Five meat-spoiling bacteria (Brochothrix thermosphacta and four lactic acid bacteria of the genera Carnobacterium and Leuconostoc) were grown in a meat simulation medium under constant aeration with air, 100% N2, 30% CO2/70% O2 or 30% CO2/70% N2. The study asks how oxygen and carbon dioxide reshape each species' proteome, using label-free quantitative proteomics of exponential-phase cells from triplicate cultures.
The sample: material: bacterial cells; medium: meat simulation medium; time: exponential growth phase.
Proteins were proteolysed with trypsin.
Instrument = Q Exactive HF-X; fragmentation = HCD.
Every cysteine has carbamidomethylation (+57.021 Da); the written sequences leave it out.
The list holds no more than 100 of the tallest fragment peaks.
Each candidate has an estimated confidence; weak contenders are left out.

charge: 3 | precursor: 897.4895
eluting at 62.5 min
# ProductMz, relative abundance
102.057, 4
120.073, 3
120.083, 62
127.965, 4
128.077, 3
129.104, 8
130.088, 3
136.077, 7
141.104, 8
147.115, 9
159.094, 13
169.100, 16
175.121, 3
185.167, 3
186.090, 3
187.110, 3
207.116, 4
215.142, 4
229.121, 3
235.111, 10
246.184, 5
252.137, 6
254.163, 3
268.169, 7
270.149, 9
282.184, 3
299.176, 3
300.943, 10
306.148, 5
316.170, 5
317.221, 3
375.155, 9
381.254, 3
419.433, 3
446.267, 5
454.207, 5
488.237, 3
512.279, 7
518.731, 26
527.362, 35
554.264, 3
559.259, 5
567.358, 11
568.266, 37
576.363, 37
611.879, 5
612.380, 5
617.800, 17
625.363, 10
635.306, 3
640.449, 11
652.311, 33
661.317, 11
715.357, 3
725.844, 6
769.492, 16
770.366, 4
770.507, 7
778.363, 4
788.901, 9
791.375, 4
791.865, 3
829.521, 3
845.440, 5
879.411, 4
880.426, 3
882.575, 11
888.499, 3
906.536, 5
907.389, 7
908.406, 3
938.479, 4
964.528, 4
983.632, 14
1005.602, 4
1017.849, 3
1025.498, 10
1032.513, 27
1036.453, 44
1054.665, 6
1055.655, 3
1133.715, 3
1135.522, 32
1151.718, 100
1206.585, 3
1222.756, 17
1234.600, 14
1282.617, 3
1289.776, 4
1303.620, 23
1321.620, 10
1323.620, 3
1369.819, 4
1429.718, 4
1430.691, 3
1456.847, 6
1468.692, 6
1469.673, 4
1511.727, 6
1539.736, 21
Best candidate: RPEMTYEEVVSFAPATIELPLAVK [0.99]
Error: +16.0 ppm
Backbone bonds with an ion: 18 of 23
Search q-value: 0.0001
Residues the ladder does not order: R1-P2, E3-Y6, P20-L21
Fragment matches:
m/z 147.115: y1
m/z 246.184: y2
m/z 317.221: y3
m/z 527.362: y5
m/z 640.449: y6
m/z 769.492: y7
m/z 882.575: y8
m/z 983.632: y9
m/z 1054.665: y10
m/z 1151.718: y11
m/z 576.363: y11²⁺
m/z 1222.756: y12
m/z 611.879: y12²⁺
m/z 1369.819: y13
m/z 1456.847: y14
m/z 254.163: b2
m/z 778.363: b6
m/z 454.207: b7²⁺
m/z 1036.453: b8
m/z 518.731: b8²⁺
m/z 1135.522: b9
m/z 568.266: b9²⁺
m/z 1234.600: b10
m/z 617.800: b10²⁺
m/z 1321.620: b11
m/z 661.317: b11²⁺
m/z 1468.692: b12
m/z 1539.736: b13
m/z 770.366: b13²⁺
m/z 129.104: y1-H2O
m/z 130.088: y1-NH3
m/z 1133.715: y11-H2O
m/z 567.358: y11-H2O²⁺
m/z 559.259: b9-H2O²⁺
m/z 1303.620: b11-H2O
m/z 652.311: b11-H2O²⁺
m/z 725.844: b12-H2O²⁺
m/z 141.104: int. AP-CO
m/z 169.100: int. AP
m/z 187.110: int. VS
m/z 207.116: int. SF-CO
m/z 215.142: int. TI
m/z 229.121: int. EV
m/z 235.111: int. SF
m/z 252.137: int. PAT-H2O
m/z 270.149: int. PAT
m/z 282.184: int. PLA
m/z 306.148: int. SFA
m/z 316.170: int. FAP
m/z 381.254: int. PLAV
m/z 512.279: int. PATIE
m/z 625.363: int. PATIEL
m/z 102.057: imm. E
m/z 120.083: imm. F
m/z 136.077: imm. Y
m/z 612.380: y12²⁺ 13C